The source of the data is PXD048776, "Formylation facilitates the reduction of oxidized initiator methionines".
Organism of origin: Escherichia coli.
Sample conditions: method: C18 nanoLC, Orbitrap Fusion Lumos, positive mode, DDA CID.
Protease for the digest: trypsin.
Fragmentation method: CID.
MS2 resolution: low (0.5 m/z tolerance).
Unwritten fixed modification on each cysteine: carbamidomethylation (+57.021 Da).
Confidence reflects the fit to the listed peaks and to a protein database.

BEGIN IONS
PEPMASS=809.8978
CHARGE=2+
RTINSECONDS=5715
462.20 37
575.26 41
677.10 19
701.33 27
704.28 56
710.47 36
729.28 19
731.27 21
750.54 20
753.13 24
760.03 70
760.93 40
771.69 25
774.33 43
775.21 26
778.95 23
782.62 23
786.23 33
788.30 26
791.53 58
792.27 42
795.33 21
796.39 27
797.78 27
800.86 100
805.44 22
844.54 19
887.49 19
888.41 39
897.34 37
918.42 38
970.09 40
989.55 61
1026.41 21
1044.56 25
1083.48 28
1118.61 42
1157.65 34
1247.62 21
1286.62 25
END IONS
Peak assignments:
- 462.20: y4
- 575.26: y5
- 704.28: y6
- 805.44: y7
- 918.42: y8
- 989.55: y9
- 1118.61: y10
- 1247.62: y11
- 753.13: y14^2
- 701.33: b8
- 1044.56: b11
- 1157.65: b12
- 1286.62: b13
- 788.30: y7-NH3
- 796.39: b9-H2O
- 1026.41: b11-H2O
- 887.49: a10
- 800.86: precursor-H2O^2
Putative peptide: GGGSLEEALTELETGR 99%
Mods: none
Formula: C66H111N19O28
Theoretical neutral mass: 1617.7846 Da
Explained intensity: 48%
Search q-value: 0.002
Species: Escherichia coli
Order not shown by the fragments: G3-L5, T14-R16